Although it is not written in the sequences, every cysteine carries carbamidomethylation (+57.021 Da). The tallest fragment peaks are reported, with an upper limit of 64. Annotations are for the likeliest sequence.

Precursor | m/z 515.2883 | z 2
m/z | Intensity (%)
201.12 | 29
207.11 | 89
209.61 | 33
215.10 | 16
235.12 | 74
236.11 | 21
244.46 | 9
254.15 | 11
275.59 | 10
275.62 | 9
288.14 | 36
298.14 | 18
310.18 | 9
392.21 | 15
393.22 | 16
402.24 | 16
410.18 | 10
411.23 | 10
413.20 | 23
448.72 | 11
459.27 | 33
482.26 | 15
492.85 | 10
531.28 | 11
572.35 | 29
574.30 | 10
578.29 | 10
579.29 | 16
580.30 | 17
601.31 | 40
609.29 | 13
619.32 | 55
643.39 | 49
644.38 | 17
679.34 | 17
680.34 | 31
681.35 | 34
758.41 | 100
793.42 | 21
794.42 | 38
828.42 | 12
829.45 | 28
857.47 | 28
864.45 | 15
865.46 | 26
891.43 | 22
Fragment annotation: 402.24 y(3) | 459.27 y(4) | 572.35 y(5) | 643.39 y(6) | 758.41 y(7) | 857.47 y(8) | 254.15 b(3)-H2O
First choice: ATVDALGNLR [very high]
Modified residues: none
Theoretical neutral mass: 1028.5615 Da
Mass error: +0.6 ppm

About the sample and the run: Species in the dataset: Synechococcus sp. and Picosynechococcus sp. PCC 7002. The peptides result from digestion with trypsin. Note that the instrument was Q Exactive HF-X. Fragment peaks have been charge-reduced to 1+ wherever their charge could be determined.